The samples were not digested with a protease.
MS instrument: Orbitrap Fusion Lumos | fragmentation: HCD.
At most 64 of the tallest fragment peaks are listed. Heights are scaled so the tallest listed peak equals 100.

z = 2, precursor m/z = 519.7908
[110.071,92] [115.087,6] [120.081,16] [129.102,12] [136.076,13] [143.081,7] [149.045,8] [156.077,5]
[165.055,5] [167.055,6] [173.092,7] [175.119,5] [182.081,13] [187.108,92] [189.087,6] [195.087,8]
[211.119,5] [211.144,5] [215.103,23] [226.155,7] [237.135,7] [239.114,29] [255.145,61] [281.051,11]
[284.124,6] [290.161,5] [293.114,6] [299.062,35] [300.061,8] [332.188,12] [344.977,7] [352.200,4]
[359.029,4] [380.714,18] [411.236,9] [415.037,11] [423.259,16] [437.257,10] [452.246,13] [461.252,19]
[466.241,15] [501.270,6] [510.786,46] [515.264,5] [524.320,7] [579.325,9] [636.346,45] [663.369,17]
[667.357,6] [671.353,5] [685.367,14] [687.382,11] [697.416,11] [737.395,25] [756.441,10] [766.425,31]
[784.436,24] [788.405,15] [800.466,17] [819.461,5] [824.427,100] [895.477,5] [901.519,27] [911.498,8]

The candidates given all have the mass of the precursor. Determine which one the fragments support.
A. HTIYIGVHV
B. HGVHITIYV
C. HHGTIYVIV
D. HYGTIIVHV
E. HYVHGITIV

HTIYIGVHV, option A. Matched b and y ions: 12 for A, 3 for B, 2 for C, 5 for D and 2 for E.

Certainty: confident, 99%
Explained peaks:
110.071: imm H
255.145: y2
510.786: parent-H2O++
766.425: b7-H2O
239.114: b2
901.519: y8
784.436: b7
461.252: b8++
800.466: y7
685.367: b6
136.076: imm Y
452.246: b8-H2O++
687.382: y6
756.441: a7
411.236: y4
524.320: y5
237.135: y2-H2O
667.357: b6-H2O
211.119: a2
515.264: b4
352.200: b3